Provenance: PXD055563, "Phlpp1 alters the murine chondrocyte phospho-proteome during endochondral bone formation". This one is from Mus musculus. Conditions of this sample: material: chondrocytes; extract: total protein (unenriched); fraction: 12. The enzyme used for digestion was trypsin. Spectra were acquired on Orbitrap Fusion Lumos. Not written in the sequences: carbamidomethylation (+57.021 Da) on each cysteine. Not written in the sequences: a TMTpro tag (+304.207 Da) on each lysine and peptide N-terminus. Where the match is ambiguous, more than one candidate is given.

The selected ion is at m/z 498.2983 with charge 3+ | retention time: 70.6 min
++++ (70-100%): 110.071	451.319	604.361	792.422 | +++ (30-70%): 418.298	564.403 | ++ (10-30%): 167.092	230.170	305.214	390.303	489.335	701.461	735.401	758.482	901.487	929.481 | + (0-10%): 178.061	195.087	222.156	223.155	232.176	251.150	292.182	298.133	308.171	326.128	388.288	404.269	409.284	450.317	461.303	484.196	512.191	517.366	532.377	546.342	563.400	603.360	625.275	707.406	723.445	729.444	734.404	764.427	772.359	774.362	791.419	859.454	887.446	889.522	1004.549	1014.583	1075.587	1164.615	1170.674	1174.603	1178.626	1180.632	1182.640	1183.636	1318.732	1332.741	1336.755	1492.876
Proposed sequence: IADMGHLK (prob. 99%)
Calculated monoisotopic mass: 1491.8729 Da
Explained intensity: 83%
Bond coverage: 7 of 7
Stretches of unproven order: none
Annotation: y1 +K = 451.32, y2 +L = 564.40, y3 +H = 701.46, y4 +G = 758.48, y5 +M = 889.52, y6 +D = 1004.55, y7 +A = 1075.59, b1 +I = 418.30, b2 +A = 489.34, b3 +D = 604.36, b4 +M = 735.40, b5 +G = 792.42, b6 +H = 929.48, a1 = 390.30, a4 = 707.41, a5 = 764.43, a6 = 901.49, precursor = 1492.88, internal-GH-CO = 167.09, internal-GH = 195.09, internal-HL-CO = 223.16, internal-HL = 251.15, internal-GHL = 308.17, internal-MGH = 326.13, imm H = 110.07, intact tag = 305.21